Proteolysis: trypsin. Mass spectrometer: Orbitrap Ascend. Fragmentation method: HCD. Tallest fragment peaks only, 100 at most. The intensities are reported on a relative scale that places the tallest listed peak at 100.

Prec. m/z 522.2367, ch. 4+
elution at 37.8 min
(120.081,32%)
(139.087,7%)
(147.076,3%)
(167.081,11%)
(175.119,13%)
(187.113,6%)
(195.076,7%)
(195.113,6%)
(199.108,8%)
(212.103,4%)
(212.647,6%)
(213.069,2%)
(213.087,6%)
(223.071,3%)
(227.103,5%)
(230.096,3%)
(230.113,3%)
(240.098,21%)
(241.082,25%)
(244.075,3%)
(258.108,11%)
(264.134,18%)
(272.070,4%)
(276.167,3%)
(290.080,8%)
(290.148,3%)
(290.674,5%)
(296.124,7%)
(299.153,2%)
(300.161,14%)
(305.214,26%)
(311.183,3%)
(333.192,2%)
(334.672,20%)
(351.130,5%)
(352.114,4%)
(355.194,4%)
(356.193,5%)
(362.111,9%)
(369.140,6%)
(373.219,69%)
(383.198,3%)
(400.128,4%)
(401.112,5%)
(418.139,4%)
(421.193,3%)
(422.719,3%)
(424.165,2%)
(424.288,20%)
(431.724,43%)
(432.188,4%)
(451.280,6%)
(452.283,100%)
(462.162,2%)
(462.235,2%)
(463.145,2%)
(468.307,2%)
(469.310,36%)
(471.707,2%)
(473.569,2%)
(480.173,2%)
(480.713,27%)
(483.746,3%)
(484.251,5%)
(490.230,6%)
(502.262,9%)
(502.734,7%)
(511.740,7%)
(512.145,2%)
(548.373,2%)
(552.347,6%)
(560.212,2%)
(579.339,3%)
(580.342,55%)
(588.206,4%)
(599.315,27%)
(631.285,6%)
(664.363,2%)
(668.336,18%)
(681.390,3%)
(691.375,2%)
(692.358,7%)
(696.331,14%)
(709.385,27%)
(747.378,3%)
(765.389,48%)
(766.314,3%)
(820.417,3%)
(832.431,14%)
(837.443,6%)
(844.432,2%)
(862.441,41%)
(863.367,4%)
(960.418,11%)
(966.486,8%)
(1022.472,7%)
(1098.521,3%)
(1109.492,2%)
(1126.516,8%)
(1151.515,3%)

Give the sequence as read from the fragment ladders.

Precursor: m/z 522.2367; charge: 4+; neutral mass: 2084.918 Da.

Take water plus a proton (19.018) as the start and read the y series from the C-terminus:
y1 175.119: +156.101 = R
y2 276.167: +101.048 = T
y3 373.219: +97.052 = P
y4 502.262: +129.043 = E
y5 599.315: +97.053 = P
y6 766.314: +166.999 = S(+79.97)
y7 863.367: +97.053 = P
y8 960.418: +97.051 = P
Remaining mass between the last y ion and MH+: 1125.51 = an unresolved gap

b ions, from the N-terminus, starting at a proton (1.007):
b1 452.283: +451.276 = F with the terminal +304.21
b2 580.342: +128.059 = Q
b3 709.385: +129.043 = E
b4 837.443: +128.058 = Q
b5 966.486: +129.043 = E
b6 1126.516: +160.030 = C(+57.02)

The spectrum matches [TMTpro]-FQEQEC[Carbamidomethyl]PPS[Phospho]PEPTR, whose calculated mass is 2084.920 Da.

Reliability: almost certain
Annotation: [(452.283, "b1"), (373.219, "y3"), (580.342, "b2"), (765.389, "y7-H3PO4"), (431.724, "y8-H3PO4^2"), (862.441, "y8-H3PO4"), (120.081, "imm F"), (599.315, "y5"), (709.385, "b3"), (480.713, "y8^2"), (305.214, "intact tag"), (240.098, "int QE-H2O"), (334.672, "y6-H3PO4^2"), (424.288, "a1"), (668.336, "y6-H3PO4"), (300.161, "y5^2"), (175.119, "y1"), (258.108, "int QE"), (960.418, "y8"), (502.262, "y4"), (362.111, "int PPS[Phospho]"), (199.108, "int PT"), (1126.516, "b6"), (966.486, "b5"), (290.080, "int EC[Carbamidomethyl]"), (692.358, "b3-NH3"), (1022.472, "y9-H3PO4"), (511.740, "y9-H3PO4^2"), (187.113, "y3^2"), (195.113, "int PP"), (837.443, "b4"), (552.347, "a2"), (227.103, "int PE"), (484.251, "y4-H2O"), (356.193, "y3-NH3"), (418.139, "int QEC[Carbamidomethyl]"), (863.367, "y7"), (588.206, "int PPS[Phospho]PE"), (272.070, "int EC[Carbamidomethyl]-H2O"), (400.128, "int QEC[Carbamidomethyl]-H2O"), (432.188, "y7^2"), (681.390, "a3"), (383.198, "y7-H3PO4^2"), (276.167, "y2"), (766.314, "y6"), (230.113, "int QE-CO"), (1151.515, "y10-H3PO4"), (1098.521, "a6"), (820.417, "b4-NH3"), (1109.492, "b6-NH3"), (471.707, "y8-H2O^2"), (691.375, "b3-H2O")]